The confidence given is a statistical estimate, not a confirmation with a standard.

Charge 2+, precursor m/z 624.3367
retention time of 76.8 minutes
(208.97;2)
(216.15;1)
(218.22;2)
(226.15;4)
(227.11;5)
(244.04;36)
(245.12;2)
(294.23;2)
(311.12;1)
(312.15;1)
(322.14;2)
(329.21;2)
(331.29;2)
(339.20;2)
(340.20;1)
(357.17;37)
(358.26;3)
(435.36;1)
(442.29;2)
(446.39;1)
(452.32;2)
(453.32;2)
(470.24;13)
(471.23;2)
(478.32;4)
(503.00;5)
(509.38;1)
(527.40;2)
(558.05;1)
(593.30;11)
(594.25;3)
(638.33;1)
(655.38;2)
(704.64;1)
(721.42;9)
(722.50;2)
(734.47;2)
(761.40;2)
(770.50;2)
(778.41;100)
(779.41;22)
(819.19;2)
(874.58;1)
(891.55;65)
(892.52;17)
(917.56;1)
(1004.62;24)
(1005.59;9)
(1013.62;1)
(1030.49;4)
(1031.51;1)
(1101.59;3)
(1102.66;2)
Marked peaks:
331.29: y3
478.32: y4
593.30: y5
721.42: y6
778.41: y7
891.55: y8
1004.62: y9
503.00: y9++
244.04: b2
357.17: b3
470.24: b4
527.40: b5
655.38: b6
1030.49: b9
1101.59: b10
761.40: y7-NH3
226.15: b2-H2O
227.11: b2-NH3
452.32: b4-H2O
442.29: a4
358.26: b3 M+1
471.23: b4 M+1
594.25: y5 M+1
722.50: y6 M+1
779.41: y7 M+1
892.52: y8 M+1
1005.59: y9 M+1
1031.51: b9 M+1
1102.66: b10 M+1
Proposed peptides: {"DQILGQDFLAK": 0.99}
Mods: none
Elemental formula: C56H90N14O18
Precursor mass error: +2.5 ppm
Share of listed intensity explained: 92%
Cleavages seen: 9 of 10
From protein: Uncharacterized protein (mhp385, Q600R9)
Order not fixed by the main ion series: D1-Q2

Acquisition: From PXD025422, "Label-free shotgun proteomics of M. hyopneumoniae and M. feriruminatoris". Organisms in this study: Mesomycoplasma hyopneumoniae 232 and Mycoplasma feriruminatoris. Experimental condition: strain: 232; material: cells; medium: Hayflick medium without glucose with 0.5% sodium pyruvate; time: 48 h growth. The proteins had been digested by trypsin. Setup: LTQ Orbitrap Velos, CID. Fragment m/z values are accurate only to about 0.5.